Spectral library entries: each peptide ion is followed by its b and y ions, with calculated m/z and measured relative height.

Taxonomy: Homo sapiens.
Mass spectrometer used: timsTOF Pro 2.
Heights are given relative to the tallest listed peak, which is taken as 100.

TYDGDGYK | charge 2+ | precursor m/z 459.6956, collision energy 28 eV
265.118 18 b2
310.176 28 y2
367.198 28 y3
482.225 15 y4
539.246 30 y5
552.194 3 b5
654.273 100 y6
817.336 18 y7

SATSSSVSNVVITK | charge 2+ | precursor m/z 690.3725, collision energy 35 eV
248.160 18 y2
260.124 40 b3
361.245 26 y3
434.188 37 b5
460.313 41 y4
521.220 8 b6
559.381 21 y5
620.289 12 b7
673.424 26 y6
760.456 100 y7
859.525 45 y8
920.432 9 b10
946.557 34 y9
1033.589 8 y10
1120.621 8 y11

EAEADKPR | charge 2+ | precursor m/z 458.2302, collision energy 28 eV
272.172 52 y2
330.130 75 b3
400.267 100 y3
515.294 84 y4
586.331 60 y5
715.373 15 y6
786.410 15 y7

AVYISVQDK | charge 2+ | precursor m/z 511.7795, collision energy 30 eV
262.140 7 y2
334.176 16 b3
390.198 35 y3
447.260 3 b4
489.267 25 y4
534.292 4 b5
576.299 100 y5
689.383 56 y6
852.446 55 y7
951.515 3 y8

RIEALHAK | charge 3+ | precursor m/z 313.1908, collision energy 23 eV
270.192 9 b2
355.209 44 y3
399.235 100 b3
468.293 37 y4
470.272 81 b4
539.330 32 y5
583.356 30 b5

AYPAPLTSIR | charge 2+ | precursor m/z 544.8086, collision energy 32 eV
332.160 14 b3
375.235 7 y3
476.283 34 y4
589.367 38 y5
686.420 100 y6
757.457 17 y7
854.509 49 y8
914.498 5 b9

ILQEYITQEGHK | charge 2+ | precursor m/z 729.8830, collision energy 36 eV
227.175 77 b2
284.172 40 y2
341.193 58 y3
355.234 62 b3
470.236 34 y4
484.277 42 b4
598.294 47 y5
647.340 64 b5
699.342 100 y6
760.424 21 b6
812.426 75 y7
861.472 28 b7
975.489 55 y8
989.530 23 b8
1104.532 43 y9
1232.591 46 y10
1312.653 10 b11
1345.675 10 y11

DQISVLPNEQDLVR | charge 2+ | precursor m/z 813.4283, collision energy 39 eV
244.093 39 b2
274.187 15 y2
357.177 46 b3
387.271 16 y3
444.209 56 b4
502.298 9 y4
543.277 31 b5
630.357 11 y5
656.361 31 b6
759.400 6 y6
873.442 3 y7
970.495 100 y8
996.500 3 b9
1083.579 49 y9
1182.648 12 y10
1269.680 11 y11
1382.764 3 y12